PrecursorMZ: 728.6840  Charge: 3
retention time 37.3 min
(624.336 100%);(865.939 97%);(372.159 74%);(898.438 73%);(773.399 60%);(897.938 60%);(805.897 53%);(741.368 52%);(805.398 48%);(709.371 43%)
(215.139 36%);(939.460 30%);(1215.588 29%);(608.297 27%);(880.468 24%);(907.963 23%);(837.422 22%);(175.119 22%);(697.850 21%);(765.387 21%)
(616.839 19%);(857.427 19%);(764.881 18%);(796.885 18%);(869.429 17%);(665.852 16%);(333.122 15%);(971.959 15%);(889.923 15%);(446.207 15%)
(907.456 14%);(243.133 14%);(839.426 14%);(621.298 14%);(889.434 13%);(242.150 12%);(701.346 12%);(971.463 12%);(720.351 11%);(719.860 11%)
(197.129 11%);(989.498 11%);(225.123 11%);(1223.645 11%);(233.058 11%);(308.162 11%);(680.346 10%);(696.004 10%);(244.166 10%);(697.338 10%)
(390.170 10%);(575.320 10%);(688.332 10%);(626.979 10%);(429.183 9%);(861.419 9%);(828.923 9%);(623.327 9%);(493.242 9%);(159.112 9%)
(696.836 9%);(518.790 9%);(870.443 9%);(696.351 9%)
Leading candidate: ELM(ox)GQQSM(ox)PNRPNYIAFR [high, 99%]
Theoretical neutral mass: 2183.0252 Da
Precursor mass error: +2.3 ppm
Intensity explained: 67%
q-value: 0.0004
Residues the ladder does not order: E1-L2, P9-N10, P12-F17
Peaks accounted for: 624.336 y10++, 865.939 y15-CH4SO++, 372.159 b3-H2O, 898.438 y15++ 13C, 773.399 y13-CH4SO++, 897.938 y15++, 805.897 y13++ 13C, 741.368 y12++, 805.398 y13++, 709.371 y12-CH4SO++, 215.139 a2, 939.460 y16-CH4SO++, 880.468 y7, 175.119 y1, 697.850 y11++, 796.885 y13-NH3++, 869.429 y14++, 665.852 y11-CH4SO++, 333.122 internal M(ox)GQ, 971.959 y16++ 13C, 446.207 internal LM(ox)GQ, 243.133 b2, 889.434 y15-NH3++, 971.463 y16++, 225.123 b2-H2O, 390.170 b3, 429.183 b4-H2O, 518.790 y8++

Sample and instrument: Proteolytic enzyme: trypsin. Fragmentation was carried out by HCD, with Orbitrap Fusion as the instrument.